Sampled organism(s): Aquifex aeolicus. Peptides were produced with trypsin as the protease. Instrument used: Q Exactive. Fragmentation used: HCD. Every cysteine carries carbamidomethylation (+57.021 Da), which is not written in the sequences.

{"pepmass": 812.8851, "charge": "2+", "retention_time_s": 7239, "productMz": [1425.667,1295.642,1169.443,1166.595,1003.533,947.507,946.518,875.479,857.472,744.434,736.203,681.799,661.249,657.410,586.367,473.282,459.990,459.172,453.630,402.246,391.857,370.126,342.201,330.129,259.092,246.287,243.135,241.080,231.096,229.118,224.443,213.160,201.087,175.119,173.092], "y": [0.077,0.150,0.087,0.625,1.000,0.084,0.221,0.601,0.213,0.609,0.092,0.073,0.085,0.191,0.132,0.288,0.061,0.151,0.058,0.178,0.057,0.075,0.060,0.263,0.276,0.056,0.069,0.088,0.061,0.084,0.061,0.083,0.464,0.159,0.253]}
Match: AEEEYGAMSAIAGAVR
Estimated confidence: 0.99
Molecular formula: C68H109N19O25S | Monoisotopic mass: 1623.7563 Da | Bonds covered: 12 of 15 | Protein: Ferredoxin oxidoreductase alpha subunit (forA2, O67229) | Protein positions: 71-86 | Measured neutral mass: 1623.756 Da
Annotated peaks: 173.092 is a2, 175.119 is y1, 201.087 is b2, 231.096 is internal EE-CO, 241.080 is internal EE-H2O, 259.092 is internal EE, 330.129 is b3, 402.246 is y4, 459.172 is b4, 473.282 is y5, 586.367 is y6, 657.410 is y7, 661.249 is b6-H2O, 744.434 is y8, 857.472 is y9-H2O, 875.479 is y9, 946.518 is y10, 1003.533 is y11, 1166.595 is y12, 1295.642 is y13